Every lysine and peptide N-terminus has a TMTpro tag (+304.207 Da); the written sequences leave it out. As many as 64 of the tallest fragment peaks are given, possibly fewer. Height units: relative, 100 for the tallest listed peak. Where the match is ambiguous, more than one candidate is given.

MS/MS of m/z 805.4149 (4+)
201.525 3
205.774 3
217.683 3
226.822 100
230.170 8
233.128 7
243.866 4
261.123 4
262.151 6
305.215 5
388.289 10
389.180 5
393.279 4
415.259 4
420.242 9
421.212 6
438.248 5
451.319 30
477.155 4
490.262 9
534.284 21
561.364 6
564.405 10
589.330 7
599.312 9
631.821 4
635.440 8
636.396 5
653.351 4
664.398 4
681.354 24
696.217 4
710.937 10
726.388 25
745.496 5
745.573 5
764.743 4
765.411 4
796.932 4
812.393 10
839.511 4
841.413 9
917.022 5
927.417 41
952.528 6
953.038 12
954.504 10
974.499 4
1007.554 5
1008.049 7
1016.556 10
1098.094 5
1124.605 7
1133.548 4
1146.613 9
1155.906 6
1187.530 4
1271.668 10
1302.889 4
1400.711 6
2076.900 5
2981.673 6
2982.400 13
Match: DNFMDPYQAKEFGLLDHVVESR
Est. probability: 50%
Also possible: DNFMDPYQAKEFGLIDHVVESR, probability 50%
These differ only by I and L, which have the same mass.
Precursor neutral mass: 3217.630 Da
Interpreted peaks under the best match: 927.417 -> b5, 726.388 -> y6, 681.354 -> b3, 534.284 -> b2, 1016.556 -> y15(2+), 812.393 -> b4, 954.504 -> y8, 1271.668 -> y11, 490.262 -> y4, 420.242 -> b1, 1146.613 -> y17(2+), 841.413 -> y7, 1124.605 -> y10, 589.330 -> y5, 233.128 -> internal-PY-CO, 1008.049 -> y15-NH3(2+), 262.151 -> y2, 421.212 -> y7(2+), 952.528 -> y14(2+), 1400.711 -> y12, 305.215 -> intact tag, 389.180 -> internal-PYQ, 1007.554 -> y15-H2O(2+), 1098.094 -> y16(2+), 917.022 -> y13(2+), 764.743 -> y17(3+), 974.499 -> b11(2+), 653.351 -> a3, 1187.530 -> b7, 261.123 -> internal-PY

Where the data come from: The analysed material came from Bdellovibrio bacteriovorus HD100. Experimental condition: strain: HD100 and K-12 MG1655; material: cell pellet; genotype: wild type; medium: Ca/HEPES buffer. The digesting enzyme was trypsin. The mass spectrometer used for acquisition was Orbitrap Fusion Lumos.